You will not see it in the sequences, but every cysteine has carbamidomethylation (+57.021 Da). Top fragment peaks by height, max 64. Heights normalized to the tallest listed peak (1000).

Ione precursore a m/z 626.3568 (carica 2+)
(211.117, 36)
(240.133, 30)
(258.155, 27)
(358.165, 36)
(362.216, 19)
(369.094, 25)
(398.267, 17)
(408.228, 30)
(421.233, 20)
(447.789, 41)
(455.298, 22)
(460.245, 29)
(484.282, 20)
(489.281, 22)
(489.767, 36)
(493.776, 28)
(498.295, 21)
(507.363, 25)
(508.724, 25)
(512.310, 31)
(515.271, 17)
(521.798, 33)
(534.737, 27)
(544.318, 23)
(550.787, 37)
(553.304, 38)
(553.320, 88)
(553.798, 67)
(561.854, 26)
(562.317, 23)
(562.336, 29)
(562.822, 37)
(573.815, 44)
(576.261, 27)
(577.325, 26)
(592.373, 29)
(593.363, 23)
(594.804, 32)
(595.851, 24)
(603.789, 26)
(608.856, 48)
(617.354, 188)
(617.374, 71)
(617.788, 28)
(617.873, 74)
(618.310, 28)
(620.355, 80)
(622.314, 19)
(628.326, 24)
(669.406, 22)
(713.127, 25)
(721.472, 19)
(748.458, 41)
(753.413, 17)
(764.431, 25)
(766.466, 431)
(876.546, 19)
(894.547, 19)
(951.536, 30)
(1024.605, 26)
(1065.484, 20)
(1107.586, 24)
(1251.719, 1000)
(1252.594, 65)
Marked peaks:
358.165,b3
447.789,y8^2
512.310,y9^2
553.304,b10^2
553.320,y10-NH3^2
617.354,precursor-H2O^2
620.355,int(PGSKLH)
622.314,b6-H2O
669.406,y6
748.458,y7-H2O
766.466,y7
876.546,y8-H2O
894.547,y8
951.536,b9-NH3
1251.719,precursor
ID: EVEKPGSKLHK (confidence 0.80)
Observed mass: 1250.699 Da

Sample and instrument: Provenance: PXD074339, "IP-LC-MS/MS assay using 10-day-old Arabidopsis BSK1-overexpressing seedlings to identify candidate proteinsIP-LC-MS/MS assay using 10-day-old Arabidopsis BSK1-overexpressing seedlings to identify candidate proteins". Sample: Arabidopsis thaliana. Experimental condition: material: seedlings; time: 10 days; extract: anti-GFP immunoprecipitation. The peptides result from digestion with trypsin. Spectra from timsTOF Pro, fragmentation method CID.